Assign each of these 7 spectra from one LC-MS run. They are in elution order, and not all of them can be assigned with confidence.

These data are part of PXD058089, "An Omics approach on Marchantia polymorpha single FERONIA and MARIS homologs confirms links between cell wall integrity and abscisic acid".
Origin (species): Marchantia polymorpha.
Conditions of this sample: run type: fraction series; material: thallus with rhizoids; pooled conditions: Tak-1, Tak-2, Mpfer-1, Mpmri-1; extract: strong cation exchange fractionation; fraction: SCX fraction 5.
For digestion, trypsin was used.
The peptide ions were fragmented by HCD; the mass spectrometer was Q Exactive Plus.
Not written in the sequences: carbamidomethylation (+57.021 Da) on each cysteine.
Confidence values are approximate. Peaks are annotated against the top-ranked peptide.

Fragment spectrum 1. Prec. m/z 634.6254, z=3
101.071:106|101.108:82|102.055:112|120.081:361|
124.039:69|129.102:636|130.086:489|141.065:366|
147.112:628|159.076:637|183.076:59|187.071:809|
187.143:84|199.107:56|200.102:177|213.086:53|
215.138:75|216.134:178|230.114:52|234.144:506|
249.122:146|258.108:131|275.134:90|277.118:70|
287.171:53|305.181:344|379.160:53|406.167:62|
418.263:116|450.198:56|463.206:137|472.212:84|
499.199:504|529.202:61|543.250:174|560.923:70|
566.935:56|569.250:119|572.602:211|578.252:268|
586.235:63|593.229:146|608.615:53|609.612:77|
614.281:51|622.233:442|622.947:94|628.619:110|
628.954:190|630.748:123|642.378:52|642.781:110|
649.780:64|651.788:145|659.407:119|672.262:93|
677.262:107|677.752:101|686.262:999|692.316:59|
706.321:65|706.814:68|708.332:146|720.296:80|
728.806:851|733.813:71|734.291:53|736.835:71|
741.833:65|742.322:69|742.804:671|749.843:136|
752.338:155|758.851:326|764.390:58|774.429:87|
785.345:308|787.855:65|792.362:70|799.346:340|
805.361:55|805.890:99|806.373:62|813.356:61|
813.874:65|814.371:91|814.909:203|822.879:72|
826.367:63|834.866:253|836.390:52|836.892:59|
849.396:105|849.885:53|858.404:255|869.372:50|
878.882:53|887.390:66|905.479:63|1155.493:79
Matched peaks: [(147.112, "y1"), (234.144, "y2"), (305.181, "y3"), (418.263, "y4"), (659.407, "y6"), (774.429, "y7"), (905.479, "y8"), (1155.493, "y10"), (578.252, "y10++"), (651.788, "y11++"), (708.332, "y12++"), (758.851, "y13++"), (822.879, "y14++"), (858.404, "y15++"), (572.602, "y15+++"), (187.071, "b2"), (258.108, "b3"), (129.102, "y1-H2O"), (130.086, "y1-NH3"), (216.134, "y2-H2O"), (287.171, "y3-H2O"), (642.378, "y6-NH3"), (569.250, "y10-H2O++"), (642.781, "y11-H2O++"), (749.843, "y13-H2O++"), (813.874, "y14-H2O++"), (814.371, "y14-NH3++"), (849.396, "y15-H2O++"), (849.885, "y15-NH3++"), (159.076, "a2"), (230.114, "a3"), (628.619, "prec-H2O+++"), (628.954, "prec-NH3+++"), (187.143, "int. TL-CO"), (200.102, "int. AQ"), (215.138, "int. TL"), (101.071, "Q immonium"), (101.108, "K immonium"), (102.055, "E immonium"), (120.081, "F immonium")]
Putative IDs:
1) GEAQTLFPDMDQLIASK, carrying a calcium ion in place of two protons (+37.947 Da) at an undetermined site, probability 0.90

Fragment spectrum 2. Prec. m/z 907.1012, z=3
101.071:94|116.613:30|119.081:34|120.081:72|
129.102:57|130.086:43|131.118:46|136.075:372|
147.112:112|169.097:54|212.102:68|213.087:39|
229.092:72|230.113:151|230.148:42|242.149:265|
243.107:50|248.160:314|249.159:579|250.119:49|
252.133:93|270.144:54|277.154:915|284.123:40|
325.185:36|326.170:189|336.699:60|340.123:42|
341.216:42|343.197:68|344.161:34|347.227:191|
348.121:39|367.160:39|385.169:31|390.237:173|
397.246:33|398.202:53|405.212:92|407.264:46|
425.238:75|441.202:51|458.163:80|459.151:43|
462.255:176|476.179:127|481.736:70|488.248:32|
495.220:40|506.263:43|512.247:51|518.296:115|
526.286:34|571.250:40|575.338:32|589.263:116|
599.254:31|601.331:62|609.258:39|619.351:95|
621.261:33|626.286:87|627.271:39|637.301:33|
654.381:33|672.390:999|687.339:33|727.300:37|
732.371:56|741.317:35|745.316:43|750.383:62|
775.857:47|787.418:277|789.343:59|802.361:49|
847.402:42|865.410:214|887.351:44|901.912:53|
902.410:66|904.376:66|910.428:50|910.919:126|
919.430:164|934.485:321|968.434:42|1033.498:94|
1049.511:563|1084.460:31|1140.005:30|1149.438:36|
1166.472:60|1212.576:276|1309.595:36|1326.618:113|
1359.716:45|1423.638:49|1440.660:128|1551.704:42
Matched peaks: [(147.112, "y1"), (248.160, "y2"), (347.227, "y3"), (462.255, "y4"), (575.338, "y5"), (672.390, "y6"), (336.699, "y6++"), (787.418, "y7"), (934.485, "y8"), (1212.576, "y10"), (1326.618, "y11"), (1440.660, "y12"), (277.154, "b2"), (390.237, "b3"), (518.296, "b4"), (750.383, "b6"), (865.410, "b7"), (129.102, "y1-H2O"), (130.086, "y1-NH3"), (230.148, "y2-H2O"), (654.381, "y6-H2O"), (1309.595, "y11-NH3"), (1423.638, "y12-NH3"), (1551.704, "y13-NH3"), (775.857, "y13-H2O++"), (601.331, "b5-H2O"), (732.371, "b6-H2O"), (847.402, "b7-H2O"), (249.159, "a2"), (212.102, "int. QT-H2O"), (213.087, "int. DP"), (229.092, "int. NN"), (230.113, "int. QT"), (242.149, "int. IQ"), (243.107, "int. QN"), (325.185, "int. IQT-H2O"), (326.170, "int. DPL"), (343.197, "int. IQT"), (348.121, "int. TMD"), (405.212, "int. YIQ"), (425.238, "int. PLDV"), (476.179, "int. QTMD"), (506.263, "int. YIQT"), (526.286, "int. PLDVT"), (101.071, "Q immonium"), (120.081, "F immonium"), (136.075, "Y immonium")]
Putative IDs:
1) LYIQTMDP[Oxidation]ATQNNYDFDPLDVTK with an M+1 precursor, probability 0.85
Modified residues: oxidation on P8; Backbone bonds with an ion: 16 of 22; Stretches of unproven order: L1-Y2, T5-M6, P8-Q11, Y14-D15

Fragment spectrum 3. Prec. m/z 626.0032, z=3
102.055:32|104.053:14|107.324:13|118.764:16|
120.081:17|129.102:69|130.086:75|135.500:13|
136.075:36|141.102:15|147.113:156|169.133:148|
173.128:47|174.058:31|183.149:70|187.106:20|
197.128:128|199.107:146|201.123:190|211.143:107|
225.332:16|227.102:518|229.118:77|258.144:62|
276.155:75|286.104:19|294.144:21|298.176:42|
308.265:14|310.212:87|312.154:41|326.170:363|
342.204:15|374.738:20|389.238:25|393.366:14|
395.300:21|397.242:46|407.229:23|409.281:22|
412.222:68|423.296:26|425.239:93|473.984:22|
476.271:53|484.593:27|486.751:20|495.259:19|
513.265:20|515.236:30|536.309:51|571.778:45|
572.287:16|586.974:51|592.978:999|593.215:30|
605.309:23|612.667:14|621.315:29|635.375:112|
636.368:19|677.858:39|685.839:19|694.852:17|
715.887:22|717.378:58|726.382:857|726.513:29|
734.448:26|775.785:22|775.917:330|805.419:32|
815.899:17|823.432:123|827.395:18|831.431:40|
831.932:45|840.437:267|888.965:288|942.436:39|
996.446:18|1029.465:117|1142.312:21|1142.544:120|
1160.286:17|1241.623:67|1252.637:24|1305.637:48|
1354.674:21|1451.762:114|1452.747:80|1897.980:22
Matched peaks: [(147.113, "y1"), (276.155, "y2"), (389.238, "y3"), (476.271, "y4"), (605.309, "y5"), (805.419, "y7"), (942.436, "y8"), (1029.465, "y9"), (515.236, "y9++"), (1142.544, "y10"), (571.778, "y10++"), (1241.623, "y11"), (621.315, "y11++"), (677.858, "y12++"), (1451.762, "y13"), (726.382, "y13++"), (775.917, "y14++"), (840.437, "y15++"), (888.965, "y16++"), (592.978, "y16+++"), (197.128, "b2"), (326.170, "b3"), (425.239, "b4"), (635.375, "b6"), (734.448, "b7"), (129.102, "y1-H2O"), (130.086, "y1-NH3"), (258.144, "y2-H2O"), (717.378, "y13-H2O++"), (831.431, "y15-H2O++"), (831.932, "y15-NH3++"), (407.229, "b4-H2O"), (169.133, "a2"), (298.176, "a3"), (397.242, "a4"), (173.128, "int. LS-CO"), (183.149, "int. PL-CO"), (199.107, "int. PE-CO"), (201.123, "int. LS"), (211.143, "int. PL"), (227.102, "int. PE"), (229.118, "int. EV"), (310.212, "int. VPL"), (409.281, "int. VPLV"), (423.296, "int. PLVL"), (536.309, "int. PEVPL"), (102.055, "E immonium")]
Putative IDs:
1) VPEVPLVLSDTVESIEK plus a sodium ion in place of a proton (+21.982 Da), site not determined, probability 0.90

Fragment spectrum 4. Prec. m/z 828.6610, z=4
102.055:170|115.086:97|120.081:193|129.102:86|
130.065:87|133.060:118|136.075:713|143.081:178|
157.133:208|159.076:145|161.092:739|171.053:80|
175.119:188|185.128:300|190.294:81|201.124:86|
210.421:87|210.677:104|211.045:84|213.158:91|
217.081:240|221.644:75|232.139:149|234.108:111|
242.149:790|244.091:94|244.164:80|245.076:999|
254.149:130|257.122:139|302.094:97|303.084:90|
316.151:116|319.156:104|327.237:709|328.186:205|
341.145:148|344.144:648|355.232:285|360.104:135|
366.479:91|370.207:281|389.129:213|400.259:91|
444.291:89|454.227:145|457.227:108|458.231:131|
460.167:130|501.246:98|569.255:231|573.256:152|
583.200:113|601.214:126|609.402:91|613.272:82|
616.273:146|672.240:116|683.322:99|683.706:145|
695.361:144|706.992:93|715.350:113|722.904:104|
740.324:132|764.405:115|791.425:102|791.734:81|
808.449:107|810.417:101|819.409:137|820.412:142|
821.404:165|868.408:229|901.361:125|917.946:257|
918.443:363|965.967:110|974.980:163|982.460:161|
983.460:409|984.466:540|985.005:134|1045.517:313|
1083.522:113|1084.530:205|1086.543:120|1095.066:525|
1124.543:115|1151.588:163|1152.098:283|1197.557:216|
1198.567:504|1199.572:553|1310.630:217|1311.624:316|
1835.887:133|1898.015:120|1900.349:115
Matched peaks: [(161.092, "y2"), (319.156, "y4"), (185.128, "b2"), (242.149, "b3"), (355.232, "b4"), (695.361, "b7"), (808.449, "b8"), (1045.517, "b20++"), (1095.066, "b21++"), (1151.588, "b22++"), (143.081, "y2-H2O"), (917.946, "y19-H2O++"), (791.425, "b8-NH3"), (1086.543, "b21-NH3++"), (157.133, "a2"), (327.237, "a4"), (302.094, "int. ADD"), (341.145, "int. PNE"), (360.104, "int. DDE"), (389.129, "int. SADD"), (454.227, "int. LPNE"), (569.255, "int. PNEID"), (102.055, "E immonium"), (136.075, "Y immonium"), (918.443, "y19-H2O++ M+1"), (1152.098, "b22++ M+1")]
Putative IDs:
1) ALGLPNEIDGNYLSGVHPELVLASADDETSAAA with an M+2 precursor, probability 0.90
Modified residues: none; Backbone bonds with an ion: 10 of 32; Stretches of unproven order: A1-L2, P5-E7, D9-L20, A23-T29, S30-A31

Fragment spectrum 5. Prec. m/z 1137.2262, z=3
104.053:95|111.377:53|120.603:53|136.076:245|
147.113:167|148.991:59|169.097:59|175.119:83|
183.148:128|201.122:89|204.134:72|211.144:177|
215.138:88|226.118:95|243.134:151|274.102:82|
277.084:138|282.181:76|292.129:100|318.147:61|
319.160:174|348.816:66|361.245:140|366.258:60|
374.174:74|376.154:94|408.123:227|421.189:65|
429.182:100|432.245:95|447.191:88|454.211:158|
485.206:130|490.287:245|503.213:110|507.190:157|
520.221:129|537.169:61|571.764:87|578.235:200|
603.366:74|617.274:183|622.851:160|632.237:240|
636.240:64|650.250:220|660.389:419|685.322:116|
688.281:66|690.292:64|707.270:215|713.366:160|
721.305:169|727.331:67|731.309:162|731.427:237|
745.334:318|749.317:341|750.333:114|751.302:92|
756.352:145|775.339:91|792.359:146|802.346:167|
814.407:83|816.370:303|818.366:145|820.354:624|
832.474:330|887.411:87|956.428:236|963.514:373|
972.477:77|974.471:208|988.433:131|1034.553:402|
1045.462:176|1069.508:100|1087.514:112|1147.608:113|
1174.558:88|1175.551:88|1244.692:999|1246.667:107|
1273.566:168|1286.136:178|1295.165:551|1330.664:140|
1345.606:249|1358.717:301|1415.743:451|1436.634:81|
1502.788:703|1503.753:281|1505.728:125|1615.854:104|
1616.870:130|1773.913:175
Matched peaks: [(147.113, "y1"), (361.245, "y3"), (490.287, "y4"), (603.366, "y5"), (660.389, "y6"), (731.427, "y7"), (832.474, "y8"), (963.514, "y9"), (1034.553, "y10"), (1244.692, "y12"), (622.851, "y12++"), (1358.717, "y13"), (1415.743, "y14"), (1502.788, "y15"), (1615.854, "y16"), (1773.913, "y18"), (1295.165, "y26++"), (1330.664, "y27++"), (243.134, "b2"), (374.174, "b3"), (503.213, "b4"), (650.250, "b5"), (749.317, "b6"), (820.354, "b7"), (988.433, "b9"), (1045.462, "b10"), (1273.566, "b12"), (1436.634, "b13"), (1286.136, "y26-H2O++"), (485.206, "b4-H2O"), (632.237, "b5-H2O"), (685.322, "b6-CH4SO"), (731.309, "b6-H2O"), (756.352, "b7-CH4SO"), (802.346, "b7-H2O"), (215.138, "a2"), (792.359, "a7"), (169.097, "int. AP"), (183.148, "int. PL-CO"), (201.122, "int. LS"), (211.144, "int. PL"), (226.118, "int. PAG"), (277.084, "int. EM[Oxidation]"), (282.181, "int. PLA"), (292.129, "int. YQ"), (318.147, "int. M[Oxidation]VA"), (376.154, "int. EM[Oxidation]V"), (408.123, "int. MEM[Oxidation]"), (447.191, "int. EM[Oxidation]VA"), (454.211, "int. PAGPM"), (507.190, "int. MEM[Oxidation]V"), (520.221, "int. PMYQ"), (617.274, "int. PAGPMY"), (104.053, "M immonium"), (136.076, "Y immonium"), (1616.870, "y16 M+1")]
Putative IDs:
1) EIMEM[Oxidation]VAPAGPMYQAGTLSGNPLAMTAGIETLK with an M+1 precursor, probability 0.99
Modified residues: oxidation on M5; Backbone bonds with an ion: 25 of 32; Stretches of unproven order: E1-I2, P8-A9, P11-M12, Q14-A15, G16-T17, P22-L23, T31-L32

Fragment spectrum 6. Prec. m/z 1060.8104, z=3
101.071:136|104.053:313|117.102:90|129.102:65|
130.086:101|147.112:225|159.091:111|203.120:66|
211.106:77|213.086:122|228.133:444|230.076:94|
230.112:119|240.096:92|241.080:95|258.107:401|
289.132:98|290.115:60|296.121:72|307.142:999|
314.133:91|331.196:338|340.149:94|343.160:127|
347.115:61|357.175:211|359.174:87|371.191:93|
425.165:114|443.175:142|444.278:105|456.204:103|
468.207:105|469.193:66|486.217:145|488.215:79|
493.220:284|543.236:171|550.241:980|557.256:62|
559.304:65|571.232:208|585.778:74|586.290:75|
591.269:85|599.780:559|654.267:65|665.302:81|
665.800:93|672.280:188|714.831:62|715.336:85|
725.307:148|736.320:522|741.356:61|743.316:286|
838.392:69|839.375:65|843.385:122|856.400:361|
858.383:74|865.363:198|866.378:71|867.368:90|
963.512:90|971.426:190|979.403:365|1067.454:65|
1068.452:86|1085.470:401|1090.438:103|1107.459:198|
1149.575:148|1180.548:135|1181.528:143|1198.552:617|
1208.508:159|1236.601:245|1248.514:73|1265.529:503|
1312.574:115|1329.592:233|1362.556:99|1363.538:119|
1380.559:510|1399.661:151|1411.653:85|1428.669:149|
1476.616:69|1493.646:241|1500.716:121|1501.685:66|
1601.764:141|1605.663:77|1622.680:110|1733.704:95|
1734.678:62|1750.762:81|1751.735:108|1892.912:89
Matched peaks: [(147.112, "y1"), (307.142, "y2"), (493.220, "y3"), (550.241, "y4"), (736.320, "y5"), (865.363, "y6"), (979.403, "y7"), (1107.459, "y8"), (1208.508, "y9"), (1265.529, "y10"), (1380.559, "y11"), (1493.646, "y12"), (1622.680, "y13"), (213.086, "b2"), (314.133, "b3"), (443.175, "b4"), (571.232, "b5"), (672.280, "b6"), (743.316, "b7"), (856.400, "b8"), (971.426, "b9"), (1085.470, "b10"), (1198.552, "b11"), (1329.592, "b12"), (1428.669, "b13"), (129.102, "y1-H2O"), (130.086, "y1-NH3"), (289.132, "y2-H2O"), (290.115, "y2-NH3"), (1090.438, "y8-NH3"), (1248.514, "y10-NH3"), (1362.556, "y11-H2O"), (1363.538, "y11-NH3"), (1476.616, "y12-NH3"), (1605.663, "y13-NH3"), (1733.704, "y14-NH3"), (867.368, "y14-NH3++"), (296.121, "b3-H2O"), (425.165, "b4-H2O"), (654.267, "b6-H2O"), (725.307, "b7-H2O"), (838.392, "b8-H2O"), (839.375, "b8-NH3"), (1067.454, "b10-H2O"), (1068.452, "b10-NH3"), (1180.548, "b11-H2O"), (1181.528, "b11-NH3"), (1312.574, "b12-NH3"), (543.236, "a5"), (228.133, "int. NL"), (230.076, "int. DN"), (230.112, "int. QT"), (240.096, "int. EQ-H2O"), (258.107, "int. EQ"), (343.160, "int. LDN"), (347.115, "int. WC"), (357.175, "int. VQE"), (359.174, "int. NLM"), (371.191, "int. QEL"), (456.204, "int. PTEQ"), (486.217, "int. QELD"), (488.215, "int. MVQE"), (557.256, "int. PTEQT"), (101.071, "Q immonium"), (104.053, "M immonium"), (159.091, "W immonium")]
Putative IDs:
1) DPTEQTALDNLMVQELDGTQNEWGWCK with an M+2 precursor, probability 0.90
2) PDTEQTALDNLMVQELDGTQNEWGWCK with an M+2 precursor, probability 0.10
Modified residues: only the fixed ones; Backbone bonds with an ion: 25 of 26; Stretches of unproven order: D1-P2

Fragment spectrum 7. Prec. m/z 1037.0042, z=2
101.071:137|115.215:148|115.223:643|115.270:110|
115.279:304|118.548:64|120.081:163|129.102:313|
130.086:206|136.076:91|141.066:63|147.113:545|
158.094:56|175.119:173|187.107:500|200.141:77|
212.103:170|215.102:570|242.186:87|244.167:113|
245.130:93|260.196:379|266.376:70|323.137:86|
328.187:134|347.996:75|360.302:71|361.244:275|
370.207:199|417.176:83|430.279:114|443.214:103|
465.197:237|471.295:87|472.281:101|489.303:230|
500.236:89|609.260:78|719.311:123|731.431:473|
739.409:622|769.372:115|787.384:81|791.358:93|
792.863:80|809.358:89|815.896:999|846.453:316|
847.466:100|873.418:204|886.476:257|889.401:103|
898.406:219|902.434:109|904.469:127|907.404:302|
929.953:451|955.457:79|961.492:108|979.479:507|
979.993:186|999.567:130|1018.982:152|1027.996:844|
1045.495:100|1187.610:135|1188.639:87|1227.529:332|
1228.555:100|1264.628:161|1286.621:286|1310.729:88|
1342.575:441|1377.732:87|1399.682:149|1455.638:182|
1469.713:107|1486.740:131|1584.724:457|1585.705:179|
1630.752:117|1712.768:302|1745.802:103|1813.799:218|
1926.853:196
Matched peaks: -
Putative IDs: no reliable match